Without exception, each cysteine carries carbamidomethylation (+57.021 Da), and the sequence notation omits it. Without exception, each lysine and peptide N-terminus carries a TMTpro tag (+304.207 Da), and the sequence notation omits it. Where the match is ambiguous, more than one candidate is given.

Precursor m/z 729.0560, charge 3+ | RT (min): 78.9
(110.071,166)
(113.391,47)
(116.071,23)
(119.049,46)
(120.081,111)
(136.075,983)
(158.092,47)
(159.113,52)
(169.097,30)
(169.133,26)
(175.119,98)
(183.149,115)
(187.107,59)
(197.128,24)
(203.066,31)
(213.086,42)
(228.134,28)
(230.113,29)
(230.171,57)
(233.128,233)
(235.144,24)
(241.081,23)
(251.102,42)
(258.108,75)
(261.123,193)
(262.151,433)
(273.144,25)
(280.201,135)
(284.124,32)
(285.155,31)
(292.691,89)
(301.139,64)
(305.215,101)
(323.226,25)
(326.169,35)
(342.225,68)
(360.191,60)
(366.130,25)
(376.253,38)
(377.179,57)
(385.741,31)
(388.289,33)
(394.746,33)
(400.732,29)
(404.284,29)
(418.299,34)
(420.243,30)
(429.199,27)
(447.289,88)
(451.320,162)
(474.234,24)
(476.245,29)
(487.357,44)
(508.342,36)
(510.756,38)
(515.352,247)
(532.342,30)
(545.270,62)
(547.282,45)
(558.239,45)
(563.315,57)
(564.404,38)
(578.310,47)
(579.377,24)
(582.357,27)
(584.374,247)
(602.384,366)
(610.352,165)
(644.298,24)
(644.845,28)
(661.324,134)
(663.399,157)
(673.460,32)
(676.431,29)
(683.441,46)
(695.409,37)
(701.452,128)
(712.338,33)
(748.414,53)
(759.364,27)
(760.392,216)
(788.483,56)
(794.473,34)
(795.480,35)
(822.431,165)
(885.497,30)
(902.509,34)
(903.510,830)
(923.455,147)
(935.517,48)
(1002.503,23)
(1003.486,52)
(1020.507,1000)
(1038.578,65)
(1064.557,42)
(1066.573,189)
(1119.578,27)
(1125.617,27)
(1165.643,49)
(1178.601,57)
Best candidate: PISVSDYVPYVNAVDSR (99%)
Chemical formula: C92[13C]7H154N22[15N]2O31
Share of listed intensity explained: 68%
Bonds covered: 15 of 16
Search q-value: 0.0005
From protein: Roquin-2 (RC3H2, Q9HBD1)
Taxon: Homo sapiens
Stretches of unproven order: P1-I2
Assignments: 1020.51 is y9, 136.08 is immonium Y, 903.51 is b6, 262.15 is y2, 602.38 is b3, 515.35 is b2, 584.37 is b3-H2O, 233.13 is PY-CO internal, 760.39 is y7, 261.12 is PY internal, 1066.57 is b7, 923.46 is y8, 661.32 is y6, 701.45 is b4, 305.22 is tag ion, 175.12 is y1, 1038.58 is a7, 545.27 is PYVNA internal, 360.19 is YVP internal, 187.11 is SV internal, 377.18 is y3, 788.48 is b5, 159.11 is SV-CO internal, 1003.49 is y9-NH3, 1165.64 is b8, 158.09 is y1-NH3, 683.44 is b4-H2O, 547.28 is y5, 487.36 is a2, 510.76 is y9++, 673.46 is a4, 203.07 is SD internal, 285.16 is VNA internal, 885.50 is b6-H2O, 169.10 is SV-H2O internal, 476.25 is y4, 230.11 is y4-NH3++, 1119.58 is y10, 169.13 is VP-CO internal, 366.13 is SDY internal, 644.30 is y6-NH3, 474.23 is PYVN internal, 197.13 is VP internal, 1002.50 is y9-H2O

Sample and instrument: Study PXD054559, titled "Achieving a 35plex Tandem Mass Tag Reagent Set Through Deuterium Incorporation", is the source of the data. The sample was sourced from Homo sapiens. Protein cleavage by trypsin. The spectra were recorded with HCD fragmentation.